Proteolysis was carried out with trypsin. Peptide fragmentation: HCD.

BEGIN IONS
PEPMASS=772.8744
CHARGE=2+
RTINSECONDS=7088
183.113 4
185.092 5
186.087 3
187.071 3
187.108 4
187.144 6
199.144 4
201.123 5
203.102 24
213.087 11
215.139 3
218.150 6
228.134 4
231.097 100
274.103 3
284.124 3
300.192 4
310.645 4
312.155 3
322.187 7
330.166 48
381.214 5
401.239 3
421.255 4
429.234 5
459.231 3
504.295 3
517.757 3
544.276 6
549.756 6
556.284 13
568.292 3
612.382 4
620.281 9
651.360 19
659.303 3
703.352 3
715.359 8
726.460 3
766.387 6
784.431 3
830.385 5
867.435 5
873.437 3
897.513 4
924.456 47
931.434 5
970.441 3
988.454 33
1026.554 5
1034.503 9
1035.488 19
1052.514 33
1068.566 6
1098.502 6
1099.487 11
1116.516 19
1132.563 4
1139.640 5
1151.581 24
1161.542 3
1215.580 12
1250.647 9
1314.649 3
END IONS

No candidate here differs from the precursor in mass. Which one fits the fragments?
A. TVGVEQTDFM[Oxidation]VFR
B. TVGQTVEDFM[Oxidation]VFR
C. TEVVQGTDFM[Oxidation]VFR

Answer: C (TEVVQGTDFM[Oxidation]VFR).

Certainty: 99%
Peaks accounted for: internal QG at 186.087, internal VV at 199.144, a2 at 203.102, b2-18 at 213.087, internal VQ at 228.134, b2 at 231.097, internal GTD at 274.103, b3-18 at 312.155, y2 at 322.187, b3 at 330.166, a4 at 401.239, y3 at 421.255, b4 at 429.234, y4-64 at 504.295, y9-18^2 at 549.756, y4 at 568.292, y5-64 at 651.360, b7 at 715.359, y6-64 at 766.387, b8 at 830.385, y7-64 at 867.435, y8-64 at 924.456, y7 at 931.434, y8-18 at 970.441, y8 at 988.454, y9-64 at 1052.514, y9-18 at 1098.502, y9-17 at 1099.487, y9 at 1116.516, y10-64 at 1151.581, y10 at 1215.580, y11-64 at 1250.647, y11 at 1314.649